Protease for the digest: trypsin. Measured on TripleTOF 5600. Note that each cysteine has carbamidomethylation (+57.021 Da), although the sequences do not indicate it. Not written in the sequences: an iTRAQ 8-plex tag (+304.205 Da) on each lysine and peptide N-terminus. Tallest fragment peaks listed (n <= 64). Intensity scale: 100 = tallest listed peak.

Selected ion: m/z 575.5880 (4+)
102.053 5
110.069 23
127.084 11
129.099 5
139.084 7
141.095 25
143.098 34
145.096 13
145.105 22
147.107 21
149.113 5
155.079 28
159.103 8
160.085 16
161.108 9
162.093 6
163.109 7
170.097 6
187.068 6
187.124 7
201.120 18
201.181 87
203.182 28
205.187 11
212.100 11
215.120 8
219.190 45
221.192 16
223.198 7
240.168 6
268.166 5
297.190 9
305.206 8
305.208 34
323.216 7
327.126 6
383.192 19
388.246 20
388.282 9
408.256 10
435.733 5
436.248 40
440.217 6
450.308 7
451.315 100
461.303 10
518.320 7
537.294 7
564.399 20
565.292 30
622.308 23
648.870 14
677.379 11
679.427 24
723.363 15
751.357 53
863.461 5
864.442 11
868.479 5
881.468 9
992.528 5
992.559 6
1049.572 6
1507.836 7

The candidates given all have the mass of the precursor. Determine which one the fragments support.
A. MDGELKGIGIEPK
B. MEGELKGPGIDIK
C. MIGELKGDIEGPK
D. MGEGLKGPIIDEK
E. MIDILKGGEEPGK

It's B: MEGELKGPGIDIK.

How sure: 0.99
Peak annotations:
| m/z | ion |
|---|---|
| 451.315 | y_1 |
| 564.399 | y_2 |
| 679.427 | y_3 |
| 436.248 | b_1 |
| 565.292 | b_2 |
| 622.308 | b_3 |
| 751.357 | b_4 |
| 864.442 | b_5 |
| 648.870 | b_6^2+ |
| 677.379 | b_7^2+ |
| 1507.836 | b_9 |
| 868.479 | b_11^2+ |
| 388.246 | y_4-17^2+ |
| 408.256 | a_1 |
| 537.294 | a_2 |
| 723.363 | a_4 |
| 212.100 | internal GPG |
| 268.166 | internal PGI |
| 383.192 | internal PGID |
| 102.053 | immonium E |
| 305.208 | whole tag |